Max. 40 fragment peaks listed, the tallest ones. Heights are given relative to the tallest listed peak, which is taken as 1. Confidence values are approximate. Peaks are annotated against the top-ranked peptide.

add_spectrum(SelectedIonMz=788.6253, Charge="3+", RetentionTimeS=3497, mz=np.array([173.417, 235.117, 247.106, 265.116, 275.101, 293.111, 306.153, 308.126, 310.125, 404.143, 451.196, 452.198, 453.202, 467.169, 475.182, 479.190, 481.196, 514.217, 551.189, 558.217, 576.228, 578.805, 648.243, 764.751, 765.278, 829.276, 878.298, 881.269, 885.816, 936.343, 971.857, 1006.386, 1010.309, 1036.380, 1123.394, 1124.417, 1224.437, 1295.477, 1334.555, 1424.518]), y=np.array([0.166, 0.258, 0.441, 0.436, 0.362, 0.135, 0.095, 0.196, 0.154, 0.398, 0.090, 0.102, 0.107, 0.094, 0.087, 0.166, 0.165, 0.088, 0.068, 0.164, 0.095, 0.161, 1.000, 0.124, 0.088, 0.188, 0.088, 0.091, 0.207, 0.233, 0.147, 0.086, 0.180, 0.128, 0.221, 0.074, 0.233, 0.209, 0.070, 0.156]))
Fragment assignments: 551.189 [y4]; 648.243 [y5 +P]; 878.298 [y7 +DD]; 1006.386 [y8 +K]; 764.751 [y12^2]; 829.276 [y13^2 +E]; 885.816 [y14^2 +L]; 936.343 [y15^2 +T]; 971.857 [y16^2 +A]; 1036.380 [y17^2 +E]; 293.111 [b2 +EY]; 275.101 [b2-H2O]; 404.143 [b3-H2O]; 475.182 [b4-H2O]; 576.228 [b5-H2O]; 265.116 [a2]; 235.117 [int(PH)]; 306.153 [int(PHA)]; 467.169 [int(PHAC(+58.01))]
Sequences that fit:
1. EYEATLEEC(+58.01)C(+58.01)AKDDPHAC(+58.01)Y	99%
Modifications: carboxymethylation on C9, carboxymethylation on C10 and carboxymethylation on C18; Chemical formula: C97H138N22O41S3; Mass error: -0.5 ppm; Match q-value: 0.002; Source protein: Albumin (ALB, P02769); Organism: Bos taurus; Residues whose order the peaks leave open: E1-Y2, E8-A11, H16-Y19

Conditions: Species sampled: Homo sapiens. Sample conditions: strain: adipose-derived mesenchymal stromal cells; material: conditioned medium; treatment: none (resting); extract: proteins retained on 3 kDa filter. Proteolysis: trypsin. For these measurements the instrument was Orbitrap Fusion.